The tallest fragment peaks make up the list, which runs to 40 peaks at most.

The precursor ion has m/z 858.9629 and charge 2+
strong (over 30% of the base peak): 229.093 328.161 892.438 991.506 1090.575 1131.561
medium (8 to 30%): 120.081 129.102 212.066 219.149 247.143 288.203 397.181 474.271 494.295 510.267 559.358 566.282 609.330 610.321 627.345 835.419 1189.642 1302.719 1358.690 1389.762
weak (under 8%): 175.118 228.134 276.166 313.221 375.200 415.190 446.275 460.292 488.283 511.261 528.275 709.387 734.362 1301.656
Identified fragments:
y1-H2O: 129.102
b2-NH3: 212.066
b2: 229.093
y3-H2O: 313.221
b3: 328.161
b4-H2O: 397.181
b4: 415.190
y4: 494.295
b5-H2O: 510.267
b5: 528.275
b6-NH3: 610.321
b6: 627.345
b7-NH3: 709.387
y7: 835.419
y8: 892.438
y9: 991.506
y10: 1090.575
y11: 1189.642
y12: 1302.719
y13: 1389.762
Plausible peptides:
1. NNVSLVVVGPEDYLAK - 0.99
PTMs: none
Molecular formula: C77H125N19O25
Precursor mass error: +1.1 ppm
Protein: Trifunctional purine biosynthetic protein adenosine-3 (A0A7M7G3M4)
Residues: 67-82
Organism: Nasonia vitripennis
Precursor neutral mass: 1715.911 Da
Order not fixed by the main ion series: P10-D12, Y13-K16
Probably co-isolated: VFLGGLPSNVTETDLR/2 at m/z 859.46, with y1 175.118, b2 247.143, y2 288.203, b5 474.271, y6 734.362, y10 1131.561, y13 1358.690

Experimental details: Sample: Nasonia vitripennis. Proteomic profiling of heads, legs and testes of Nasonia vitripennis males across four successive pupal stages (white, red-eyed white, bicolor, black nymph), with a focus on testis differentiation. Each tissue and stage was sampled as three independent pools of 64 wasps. The proteins underwent trypsin digestion. Acquisition was done on Q Exactive HF.